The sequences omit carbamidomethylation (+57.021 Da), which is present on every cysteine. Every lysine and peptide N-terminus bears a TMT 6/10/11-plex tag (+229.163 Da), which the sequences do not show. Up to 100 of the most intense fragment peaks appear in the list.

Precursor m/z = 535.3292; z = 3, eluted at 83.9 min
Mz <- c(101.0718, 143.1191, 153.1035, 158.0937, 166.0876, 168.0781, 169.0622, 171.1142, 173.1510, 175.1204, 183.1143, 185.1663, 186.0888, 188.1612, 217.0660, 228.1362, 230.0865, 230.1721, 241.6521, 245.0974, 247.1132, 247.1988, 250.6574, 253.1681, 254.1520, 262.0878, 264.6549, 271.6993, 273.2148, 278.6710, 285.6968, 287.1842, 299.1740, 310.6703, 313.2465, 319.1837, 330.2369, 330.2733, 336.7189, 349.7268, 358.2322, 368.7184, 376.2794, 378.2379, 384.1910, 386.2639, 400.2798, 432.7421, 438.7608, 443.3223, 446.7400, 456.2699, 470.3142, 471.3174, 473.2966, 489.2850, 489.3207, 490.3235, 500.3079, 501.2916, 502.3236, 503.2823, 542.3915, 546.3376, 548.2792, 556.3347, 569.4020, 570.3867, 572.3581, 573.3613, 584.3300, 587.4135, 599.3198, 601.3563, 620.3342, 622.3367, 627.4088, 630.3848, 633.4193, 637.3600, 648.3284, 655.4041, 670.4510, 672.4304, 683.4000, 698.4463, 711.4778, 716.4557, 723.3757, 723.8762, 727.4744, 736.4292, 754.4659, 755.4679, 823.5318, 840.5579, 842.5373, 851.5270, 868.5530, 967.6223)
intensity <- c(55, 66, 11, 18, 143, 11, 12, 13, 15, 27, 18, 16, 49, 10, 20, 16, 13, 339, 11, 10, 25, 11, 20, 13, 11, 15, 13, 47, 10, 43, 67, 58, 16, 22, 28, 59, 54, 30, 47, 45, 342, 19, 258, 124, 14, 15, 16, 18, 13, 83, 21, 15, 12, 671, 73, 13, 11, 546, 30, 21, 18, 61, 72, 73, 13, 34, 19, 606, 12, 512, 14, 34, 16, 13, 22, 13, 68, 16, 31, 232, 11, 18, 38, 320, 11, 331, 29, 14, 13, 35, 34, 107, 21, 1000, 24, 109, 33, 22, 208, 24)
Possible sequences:
- QLVQGIVM[+15.9949]NK: 99%
Theoretical neutral mass: 1602.9533 Da
Mass error: +7.8 ppm
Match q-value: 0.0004
From protein: Cobyric acid synthase (cobQ, B8G242)
Location: 194-203
Taxon: Desulfitobacterium hafniense
Precursor neutral mass: 1602.966 Da
Stretches of unproven order: none
Peak annotations: 376.2794 -> y1, 490.3235 -> y2, 637.3600 -> y3, 319.1837 -> y3++, 736.4292 -> y4, 368.7184 -> y4++, 358.2322 -> b1, 471.3174 -> b2, 570.3867 -> b3, 698.4463 -> b4, 755.4679 -> b5, 868.5530 -> b6, 967.6223 -> b7, 473.2966 -> y2-NH3, 573.3613 -> y3-CH4SO, 620.3342 -> y3-NH3, 287.1842 -> y3-CH4SO++, 310.6703 -> y3-NH3++, 672.4304 -> y4-CH4SO, 336.7189 -> y4-CH4SO++, 842.5373 -> y6-CH4SO, 851.5270 -> b6-NH3, 330.2369 -> a1, 443.3223 -> a2, 542.3915 -> a3, 670.4510 -> a4, 727.4744 -> a5, 840.5579 -> a6, 143.1191 -> internal GI-CO, 158.0937 -> internal QG-CO, 171.1142 -> internal GI, 186.0888 -> internal QG, 228.1362 -> internal VQ, 247.1132 -> internal VM[+15.9949], 262.0878 -> internal M[+15.9949]N, 299.1740 -> internal QGI, 101.0718 -> imm Q, 230.1721 -> tag ion

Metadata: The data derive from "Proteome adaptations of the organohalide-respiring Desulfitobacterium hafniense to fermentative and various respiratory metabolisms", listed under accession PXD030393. The biological material was derived from Desulfitobacterium hafniense DCB-2. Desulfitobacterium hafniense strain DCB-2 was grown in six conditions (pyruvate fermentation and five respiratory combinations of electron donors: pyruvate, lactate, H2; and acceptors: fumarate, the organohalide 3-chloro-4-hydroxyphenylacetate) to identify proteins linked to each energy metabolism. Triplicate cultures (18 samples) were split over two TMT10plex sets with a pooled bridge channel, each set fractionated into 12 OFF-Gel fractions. Sample details: strain: DCB-2; material: cells; extract: OFF-Gel peptide fraction; fraction: 12. Digestion: trypsin. Instrument: Orbitrap Fusion Lumos (fragmentation by HCD).